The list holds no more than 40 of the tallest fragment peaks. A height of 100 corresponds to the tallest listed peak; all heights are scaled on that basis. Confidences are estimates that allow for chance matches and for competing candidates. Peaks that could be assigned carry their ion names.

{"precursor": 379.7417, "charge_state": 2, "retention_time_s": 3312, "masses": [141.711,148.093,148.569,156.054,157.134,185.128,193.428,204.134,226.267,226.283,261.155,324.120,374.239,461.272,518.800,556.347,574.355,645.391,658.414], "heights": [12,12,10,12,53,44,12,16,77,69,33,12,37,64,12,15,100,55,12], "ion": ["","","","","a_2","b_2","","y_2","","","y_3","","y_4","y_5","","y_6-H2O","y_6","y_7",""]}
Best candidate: LALSLGGK (near certain)
Mods: none; Molecular formula: C34H63N9O10; Monoisotopic mass: 757.4698 Da; Precursor mass error: -1.2 ppm; Matched intensity: 63%; Organism: Chlamydomonas reinhardtii; Neutral mass: 757.469 Da; Order not shown by the fragments: G7-K8

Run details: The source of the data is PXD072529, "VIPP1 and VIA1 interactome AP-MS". Organisms in this study: Synechocystis sp. PCC 6803 and Chlamydomonas reinhardtii. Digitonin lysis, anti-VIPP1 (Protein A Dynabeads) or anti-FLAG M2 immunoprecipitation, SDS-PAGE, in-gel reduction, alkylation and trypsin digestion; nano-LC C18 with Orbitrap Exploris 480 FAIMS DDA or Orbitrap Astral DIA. The sample: extract: co-immunoprecipitation eluate, in-gel trypsin digest. Digest: trypsin. MS/MS fragmentation: HCD.